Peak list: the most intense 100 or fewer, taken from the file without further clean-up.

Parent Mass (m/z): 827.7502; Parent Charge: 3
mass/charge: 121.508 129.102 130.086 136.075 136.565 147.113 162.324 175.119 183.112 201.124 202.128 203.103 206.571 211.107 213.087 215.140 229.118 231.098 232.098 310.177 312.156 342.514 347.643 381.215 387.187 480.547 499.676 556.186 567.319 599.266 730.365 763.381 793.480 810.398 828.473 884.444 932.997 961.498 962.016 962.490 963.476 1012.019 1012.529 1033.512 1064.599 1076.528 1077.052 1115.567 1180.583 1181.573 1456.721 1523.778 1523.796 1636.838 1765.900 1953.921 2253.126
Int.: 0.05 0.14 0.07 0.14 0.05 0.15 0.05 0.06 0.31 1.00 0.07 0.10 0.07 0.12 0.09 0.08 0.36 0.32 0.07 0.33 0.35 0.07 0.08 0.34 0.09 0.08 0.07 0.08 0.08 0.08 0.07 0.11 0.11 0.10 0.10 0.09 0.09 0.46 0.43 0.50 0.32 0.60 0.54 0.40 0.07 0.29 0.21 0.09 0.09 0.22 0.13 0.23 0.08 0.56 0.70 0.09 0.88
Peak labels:
129.102,y1-H2O
130.086,y1-NH3
136.075,immonium Y
147.113,y1
201.124,a2
202.128,a2 iso1
203.103,internal-TE-CO
211.107,b2-H2O
213.087,internal-TE-H2O
229.118,b2
231.098,internal-TE
310.177,y2
312.156,b3-H2O
381.215,y3
387.187,internal-ETGV
567.319,y5
599.266,b6-H2O
793.480,y7
932.997,y16^2
961.498,y17^2
1012.019,y18^2
1012.529,y18^2 iso1
1064.599,y9
1076.528,y19^2
1523.778,y13
1636.838,y14
1765.900,y15
2253.126,y20
Putative peptide: EVTETGVELSNEERN[Deamidated]LLSVAYK
Conf.: medium
Close rivals: EVTETGVELSN[Deamidated]EERNLLSVAYK (very low)

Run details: Species listed for the study: Spodoptera frugiperda and Trichoplusia ni. Sample conditions: strain: High Five; material: cells; extract: tryptic peptides, high pH reversed-phase prefractionated; method: MaxQuant Andromeda peak list, HCD FTMS. Protease: trypsin. Processing: isotope clusters collapsed and converted to charge 1; other peaks left as measured.